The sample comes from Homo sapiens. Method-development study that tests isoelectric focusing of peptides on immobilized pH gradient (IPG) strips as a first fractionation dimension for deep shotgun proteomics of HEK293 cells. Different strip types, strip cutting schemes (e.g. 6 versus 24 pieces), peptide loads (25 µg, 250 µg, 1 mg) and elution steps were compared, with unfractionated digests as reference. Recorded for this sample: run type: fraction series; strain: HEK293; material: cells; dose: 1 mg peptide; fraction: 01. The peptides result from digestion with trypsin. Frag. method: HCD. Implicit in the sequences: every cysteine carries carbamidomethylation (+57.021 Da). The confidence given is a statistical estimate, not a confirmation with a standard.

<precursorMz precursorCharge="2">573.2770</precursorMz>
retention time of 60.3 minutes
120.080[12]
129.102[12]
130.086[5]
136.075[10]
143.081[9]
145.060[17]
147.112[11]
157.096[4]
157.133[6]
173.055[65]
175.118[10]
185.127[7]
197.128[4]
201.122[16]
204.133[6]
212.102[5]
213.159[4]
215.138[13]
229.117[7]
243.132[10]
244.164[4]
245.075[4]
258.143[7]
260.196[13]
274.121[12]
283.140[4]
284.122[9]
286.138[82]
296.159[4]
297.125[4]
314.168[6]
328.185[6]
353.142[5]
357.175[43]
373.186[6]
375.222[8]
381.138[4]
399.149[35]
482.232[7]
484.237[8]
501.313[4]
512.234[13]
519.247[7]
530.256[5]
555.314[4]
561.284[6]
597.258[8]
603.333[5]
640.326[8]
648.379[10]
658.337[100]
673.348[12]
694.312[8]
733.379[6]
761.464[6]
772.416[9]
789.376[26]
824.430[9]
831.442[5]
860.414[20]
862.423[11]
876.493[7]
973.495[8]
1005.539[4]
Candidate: (carb)-ELAMPGEDLK
Est. probability: 0.99
Alternatives: nothing close
Modified residues: carbamylation on the N-terminus
Elemental formula: C48H80N12O18S
Matched intensity: 66%
Source protein: Elongation factor Tu, mitochondrial (TUFM, P49411)
Protein's organism: Homo sapiens
Neutral mass: 1144.539 Da
Order not shown by the fragments: G6-E7
Assigned peaks:
129.10 y1-H2O+
130.09 y1-NH3+
145.06 a1+
147.11 y1+
157.13 int LA-CO
173.06 b1+
185.13 int LA
201.12 int DL-CO
229.12 int DL
245.08 int ED
258.14 a2+
260.20 y2+
284.12 int PGE
286.14 b2+
357.18 b3+
375.22 y3+
399.15 int PGED
512.23 int PGEDL
561.28 y5+
640.33 y6-H2O+
658.34 y6+
789.38 y7+
860.41 y8+
973.50 y9+